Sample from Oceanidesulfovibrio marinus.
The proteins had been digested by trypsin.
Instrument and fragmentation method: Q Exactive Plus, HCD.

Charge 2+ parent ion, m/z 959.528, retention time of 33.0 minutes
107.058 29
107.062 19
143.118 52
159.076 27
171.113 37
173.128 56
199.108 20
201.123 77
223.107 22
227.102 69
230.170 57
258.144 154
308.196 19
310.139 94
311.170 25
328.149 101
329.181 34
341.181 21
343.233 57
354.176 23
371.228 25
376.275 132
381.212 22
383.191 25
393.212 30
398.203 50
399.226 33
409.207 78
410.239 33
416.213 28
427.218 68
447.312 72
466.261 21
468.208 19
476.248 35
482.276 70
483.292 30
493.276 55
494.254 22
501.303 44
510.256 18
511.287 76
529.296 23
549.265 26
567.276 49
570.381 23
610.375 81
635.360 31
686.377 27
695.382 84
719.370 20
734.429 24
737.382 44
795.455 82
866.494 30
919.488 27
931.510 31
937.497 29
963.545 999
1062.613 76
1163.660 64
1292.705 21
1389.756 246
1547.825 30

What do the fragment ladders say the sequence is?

The precursor's neutral mass is 1917.041 Da, given m/z 959.528 and charge 2+.

With water plus a proton (19.018) as the starting point, the y ladder from the C-terminus reads:
y1 376.275: +357.257 = K(+229.16)
y2 447.312: +71.037 = A
y3 610.375: +163.063 = Y
y5 795.455: +185.080 = a gap that fits A + N, or G + Q (order open)
y6 866.494: +71.039 = A
y7 963.545: +97.051 = P
y8 1062.613: +99.068 = V
y9 1163.660: +101.047 = T
y10 1292.705: +129.045 = E
y11 1389.756: +97.051 = P
y13 1547.825: +158.069 = a gap that fits A + S, or G + T (order open)
Last y ion to MH+: 370.22 = unidentified residues

b-ion ladder, read starting at the N-terminus, from a single proton (1.007):
b2 201.123: +200.116 = a gap that fits L/I + S, or T + V (order open)
b3 258.144: +57.021 = G
b4 371.228: +113.084 = L/I
b6 529.296: +158.068 = a gap that fits A + S, or G + T (order open)

These steps get as far as [200.116 Da]GL[158.068 Da]PETVPA[185.080 Da]YAK[+229.1629], leaving the gaps open. I and L are not distinguished.

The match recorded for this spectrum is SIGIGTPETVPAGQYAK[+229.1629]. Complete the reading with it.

SI accounts for the 200.116 gap (calc. 200.116).
GT accounts for the 158.068 gap (calc. 158.069).
GQ accounts for the 185.080 gap (calc. 185.080).
Whole peptide: calculated 1917.041 Da, measured 1917.041.

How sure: 99%
Annotated peaks: 376.275 y1 +K[+229.1629]; 447.312 y2 +A; 610.375 y3 +Y; 795.455 y5 +GQ; 866.494 y6 +A; 963.545 y7 +P; 1062.613 y8 +V; 1163.660 y9 +T; 1292.705 y10 +E; 1389.756 y11 +P; 695.382 y11++; 1547.825 y13 +GT; 201.123 b2 +SI; 258.144 b3 +G; 371.228 b4 +I; 529.296 b6 +GT; 686.377 y11-H2O++; 410.239 b5-H2O; 511.287 b6-H2O; 737.382 b8-H2O; 937.497 b10-H2O; 173.128 a2; 343.233 a4; 501.303 a6; 143.118 int IG-CO; 159.076 int GT; 171.113 int IG; 199.108 int TP; 227.102 int PE; 310.139 int TPE-H2O; 328.149 int TPE; 329.181 int GIGT; 354.176 int PAGQ; 427.218 int PETV; 230.170 intact tag